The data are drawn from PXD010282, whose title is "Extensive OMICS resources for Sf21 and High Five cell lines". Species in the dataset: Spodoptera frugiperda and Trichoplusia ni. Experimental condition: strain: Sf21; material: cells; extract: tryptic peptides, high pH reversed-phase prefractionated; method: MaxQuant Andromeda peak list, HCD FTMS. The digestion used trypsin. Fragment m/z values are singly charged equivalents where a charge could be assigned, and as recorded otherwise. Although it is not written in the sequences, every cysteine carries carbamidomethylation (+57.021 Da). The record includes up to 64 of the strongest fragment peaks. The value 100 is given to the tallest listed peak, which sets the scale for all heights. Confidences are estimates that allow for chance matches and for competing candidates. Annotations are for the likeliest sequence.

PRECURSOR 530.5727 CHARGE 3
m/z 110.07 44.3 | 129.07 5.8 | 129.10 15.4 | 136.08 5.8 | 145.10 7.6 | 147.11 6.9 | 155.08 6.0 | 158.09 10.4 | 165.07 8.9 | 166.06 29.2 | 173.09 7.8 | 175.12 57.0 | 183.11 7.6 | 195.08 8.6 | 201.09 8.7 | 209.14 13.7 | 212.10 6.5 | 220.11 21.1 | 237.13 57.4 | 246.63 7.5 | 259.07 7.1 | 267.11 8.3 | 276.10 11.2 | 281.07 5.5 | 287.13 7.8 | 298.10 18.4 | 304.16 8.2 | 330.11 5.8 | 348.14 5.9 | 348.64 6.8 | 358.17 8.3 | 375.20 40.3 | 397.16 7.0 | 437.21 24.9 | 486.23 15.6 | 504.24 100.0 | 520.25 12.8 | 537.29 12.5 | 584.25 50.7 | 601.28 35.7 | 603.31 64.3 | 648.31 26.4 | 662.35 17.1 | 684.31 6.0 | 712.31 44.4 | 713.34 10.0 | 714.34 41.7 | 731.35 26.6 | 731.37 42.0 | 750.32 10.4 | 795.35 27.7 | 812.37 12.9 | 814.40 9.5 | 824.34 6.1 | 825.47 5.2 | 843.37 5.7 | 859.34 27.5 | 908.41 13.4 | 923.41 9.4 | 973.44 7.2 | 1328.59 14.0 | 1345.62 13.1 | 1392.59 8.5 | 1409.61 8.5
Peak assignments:
  504.24 y4
  603.31 y5
  237.13 b2
  175.12 y1
  584.25 b5
  712.31 b6
  110.07 imm(H)
  731.37 y6
  714.34 y6-NH3
  375.20 y3
  795.35 b7-CH4SO
  859.34 b7
  648.31 b6-CH4SO
  437.21 b4
  486.23 y4-H2O
  209.14 a2
  520.25 b5-CH4SO
  276.10 internal M[+15.9949]Q
  158.09 y1-NH3
  814.40 y7-CH4SO
  201.09 internal EA
  267.11 internal HE
  358.17 y3-NH3
  304.16 y2
  173.09 internal EA-CO
  287.13 y2-NH3
  684.31 a6
  348.14 b6-NH3^2+
Best match: VHEAM[+15.9949]QM[+15.9949]QVEAER (secure, 99%)
PTMs: oxidation on M5 and oxidation on M7; Molecular formula: C63H104N20O24S2; Theoretical neutral mass: 1588.6974 Da; Intensity explained: 66%; Backbone bonds with an ion: 10 of 12; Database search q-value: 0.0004; Precursor neutral mass: 1588.696 Da; Order taken from the database: V1-H2, E3-A4